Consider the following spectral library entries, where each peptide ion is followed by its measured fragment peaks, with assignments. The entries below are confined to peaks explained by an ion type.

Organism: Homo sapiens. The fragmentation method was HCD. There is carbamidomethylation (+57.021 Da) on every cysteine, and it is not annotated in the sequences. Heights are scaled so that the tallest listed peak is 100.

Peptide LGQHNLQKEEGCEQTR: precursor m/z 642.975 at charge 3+
110.071/35 [imm(H)]
175.118/13 [y1]
299.170/9 [b3]
404.223/15 [y3]
408.234/29 [a4]
436.228/11 [b4]
493.250/11 [internal QHNL]
515.774/28 [b9-H2O++]
524.779/25 [b9++]
533.266/13 [y4]
543.585/38 [y13+++]
550.270/14 [b5]
568.752/51 [y9++]
589.299/11 [b10++]
589.799/13 [b10++ 13C]
605.277/28 [y15+++]
605.612/53 [y15+++ 13C]
624.268/10 [y10-NH3++]
636.970/14 [prec-H2O+++]
637.298/53 [prec-NH3+++]
663.355/29 [b6]
689.322/14 [y11++]
746.343/37 [y12++]
746.845/38 [y12++ 13C]
750.317/100 [y6]
791.412/40 [b7]
806.361/12 [y13-NH3++]
814.873/41 [y13++]
879.359/95 [y7]
907.413/11 [y15++]
1008.402/60 [y8]
1136.496/34 [y9]
Confidence: secure, 99%

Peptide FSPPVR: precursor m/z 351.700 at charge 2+
120.081/73 [imm(F)]
169.134/8 [internal PV-CO]
175.119/25 [y1]
195.114/3 [internal PP]
197.128/3 [internal PV]
207.113/46 [a2]
234.650/48 [y4++]
235.107/11 [b2]
274.188/4 [y2]
354.212/3 [y3-NH3]
371.240/80 [y3]
450.283/9 [y4-H2O]
451.265/3 [y4-NH3]
468.293/100 [y4]
555.324/14 [y5]
Confidence: secure, 99%

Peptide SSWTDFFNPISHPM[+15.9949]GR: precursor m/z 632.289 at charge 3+
120.081/22 [imm(F)]
147.076/10 [a2]
159.092/100 [imm(W)]
175.071/12 [b2]
235.108/11 [internal DF-CO]
260.140/5 [internal WT-CO]
262.118/11 [internal FN]
263.102/15 [internal DF]
288.134/12 [internal WT]
343.140/35 [b3-H2O]
361.149/7 [b3]
403.161/5 [internal WTD]
412.229/11 [y4-CH4SO]
444.188/10 [b4-H2O]
455.733/18 [y8++]
476.228/35 [y4]
512.753/5 [y9++]
586.288/13 [y10++]
613.283/15 [y5]
659.820/13 [y11++]
700.317/23 [y6]
717.332/30 [y12++]
735.860/9 [y13-CH4SO++]
767.858/23 [y13++]
846.460/15 [y8-CH4SO]
910.452/35 [y8]
Confidence: secure, 99%

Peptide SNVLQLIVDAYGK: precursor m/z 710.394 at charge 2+
101.071/11 [imm(Q)]
129.102/15 [y1-H2O]
136.075/13 [imm(Y)]
147.112/4 [y1]
174.087/3 [a2]
185.055/3 [b2-NH3]
185.164/3 [internal VL-CO]
202.082/100 [b2]
204.132/7 [y2]
213.160/5 [internal VL]
242.149/12 [internal LQ]
273.153/4 [a3]
286.140/3 [internal VDA]
301.151/32 [b3]
355.232/5 [internal LQL]
367.195/9 [y3]
414.232/4 [b4]
438.233/10 [y4]
553.257/12 [y5]
652.327/14 [y6]
765.411/5 [y7]
878.492/5 [y8]
1006.538/3 [y9]
1119.630/4 [y10]
Confidence: secure, 99%

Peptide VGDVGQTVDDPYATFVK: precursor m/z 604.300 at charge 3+
129.102/74 [a2]
130.086/33 [y1-NH3]
136.076/100 [imm(Y)]
147.112/71 [y1]
157.097/33 [b2]
173.128/63 [internal TV-CO]
183.112/27 [internal TV-H2O]
186.088/22 [internal GQ]
201.123/45 [internal TV]
233.128/44 [internal PY-CO]
246.180/26 [y2]
261.122/27 [internal PY]
272.123/72 [b3]
302.149/25 [internal ATF-H2O]
320.159/21 [internal ATF]
332.159/27 [internal PYA]
343.197/30 [a4]
371.192/21 [b4]
413.227/43 [y7++]
494.300/36 [y4]
556.274/22 [b6]
565.333/64 [y5]
639.308/25 [b7-H2O]
728.395/60 [y6]
825.449/84 [y7]
1055.504/30 [y9]
Confidence: secure, 99%